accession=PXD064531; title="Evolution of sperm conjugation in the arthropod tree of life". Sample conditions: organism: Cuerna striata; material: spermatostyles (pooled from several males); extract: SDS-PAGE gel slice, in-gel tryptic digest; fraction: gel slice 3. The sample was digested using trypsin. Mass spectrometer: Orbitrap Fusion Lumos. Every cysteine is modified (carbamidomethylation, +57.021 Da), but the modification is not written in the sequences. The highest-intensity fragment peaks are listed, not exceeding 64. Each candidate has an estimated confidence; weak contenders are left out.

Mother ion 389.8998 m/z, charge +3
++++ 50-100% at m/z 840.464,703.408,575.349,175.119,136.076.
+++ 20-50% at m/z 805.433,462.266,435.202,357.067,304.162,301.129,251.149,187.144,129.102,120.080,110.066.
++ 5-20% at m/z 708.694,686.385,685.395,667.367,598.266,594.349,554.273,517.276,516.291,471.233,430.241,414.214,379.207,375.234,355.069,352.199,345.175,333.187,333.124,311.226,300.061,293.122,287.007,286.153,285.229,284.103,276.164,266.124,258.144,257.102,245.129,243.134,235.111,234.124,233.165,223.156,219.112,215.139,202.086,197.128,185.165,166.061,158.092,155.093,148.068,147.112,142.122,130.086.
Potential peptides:
1. LTLHQLSVTR, confident
PTMs: none; Calculated monoisotopic mass: 1166.6772 Da; Precursor error: +0.4 ppm; Share of listed intensity explained: 38%; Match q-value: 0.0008; From protein: Uncharacterized protein (g.34698, A0A1B6GLX9); Position in protein: 157-166; Measured neutral mass: 1166.678 Da
Marked peaks:
158.092	y1-NH3
175.119	y1
187.144	a2
197.128	b2-H2O
215.139	b2
276.164	y2
352.199	internal-TLH
375.234	y3
379.207	internal-LHQ
462.266	y4
575.349	y5
685.395	y6-H2O
686.385	y6-NH3
703.408	y6
840.464	y7
Another precursor seems to contribute: YHLGTYMER [z=3] - b2 301.129, y2 304.162, b3 414.214, y3 435.202, b4 471.233, y4 598.266